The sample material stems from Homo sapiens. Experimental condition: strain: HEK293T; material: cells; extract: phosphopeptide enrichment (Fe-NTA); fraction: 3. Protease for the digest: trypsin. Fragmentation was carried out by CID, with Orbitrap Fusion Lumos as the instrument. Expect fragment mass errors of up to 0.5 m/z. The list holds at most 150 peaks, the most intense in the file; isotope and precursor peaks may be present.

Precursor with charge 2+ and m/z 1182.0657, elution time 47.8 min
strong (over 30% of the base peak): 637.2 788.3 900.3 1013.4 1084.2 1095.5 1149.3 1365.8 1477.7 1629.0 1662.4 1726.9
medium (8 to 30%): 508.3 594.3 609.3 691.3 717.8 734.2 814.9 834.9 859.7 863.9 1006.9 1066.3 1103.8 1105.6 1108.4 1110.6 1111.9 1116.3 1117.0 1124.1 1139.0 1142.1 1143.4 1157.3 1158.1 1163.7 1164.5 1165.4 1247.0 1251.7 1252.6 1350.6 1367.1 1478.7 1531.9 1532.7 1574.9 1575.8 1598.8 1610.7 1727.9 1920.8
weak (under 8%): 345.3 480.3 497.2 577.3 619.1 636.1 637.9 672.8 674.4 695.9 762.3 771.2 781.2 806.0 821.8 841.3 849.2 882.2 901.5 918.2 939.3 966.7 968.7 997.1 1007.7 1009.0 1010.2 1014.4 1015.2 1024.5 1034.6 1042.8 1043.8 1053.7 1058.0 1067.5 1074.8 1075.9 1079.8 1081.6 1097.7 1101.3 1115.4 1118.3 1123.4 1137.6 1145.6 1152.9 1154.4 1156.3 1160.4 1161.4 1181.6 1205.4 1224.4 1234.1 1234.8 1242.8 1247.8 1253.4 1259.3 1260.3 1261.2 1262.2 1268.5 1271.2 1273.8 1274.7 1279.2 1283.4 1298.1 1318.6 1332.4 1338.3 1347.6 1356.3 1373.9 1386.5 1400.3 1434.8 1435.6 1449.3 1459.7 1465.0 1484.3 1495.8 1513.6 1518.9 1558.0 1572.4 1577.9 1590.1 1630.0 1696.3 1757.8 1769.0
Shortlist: {"[TMT6plex]-DYEPPS[Phospho]PSPAPGAPPPPPQR": "confident, 98%"}
Explained intensity: 52%
Bond coverage: 12 of 19
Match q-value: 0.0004
From protein: Afadin (AFDN, P55196)
Organism: Homo sapiens
Observed mass: 2362.117 Da
Residues the ladder does not order: S8-A10, P11-A13, P17-R20
Matched peaks: 497.2 = y4, 594.3 = y5, 691.3 = y6, 788.3 = y7, 1013.4 = y10, 1365.8 = y14, 1532.7 = y15, 1726.9 = y17, 863.9 = y17++, 345.3 = b1, 508.3 = b2, 637.2 = b3, 734.2 = b4, 1095.5 = b7, 1350.6 = b10, 1575.8 = b13, 577.3 = y5-NH3, 1347.6 = y14-H2O, 1434.8 = y15-H3PO4, 717.8 = y15-H3PO4++, 1531.9 = y16-H3PO4, 1629.0 = y17-H3PO4, 814.9 = y17-H3PO4++, 1757.8 = y18-H3PO4, 1920.8 = y19-H3PO4, 900.3 = b6-H3PO4, 1252.6 = b10-H3PO4, 1477.7 = b13-H3PO4, 1769.0 = b16-H3PO4, 609.3 = a3, 1154.4 = a8, 1084.2 = y11 or b8-H3PO4, 1164.5 = b8-H2O or y12-NH3, 901.5 = b6-H3PO4 13C, 1014.4 = y10 13C, 1253.4 = b10-H3PO4 13C, 1435.6 = y15-H3PO4 13C, 1478.7 = b13-H3PO4 13C, 1630.0 = y17-H3PO4 13C, 1727.9 = y17 13C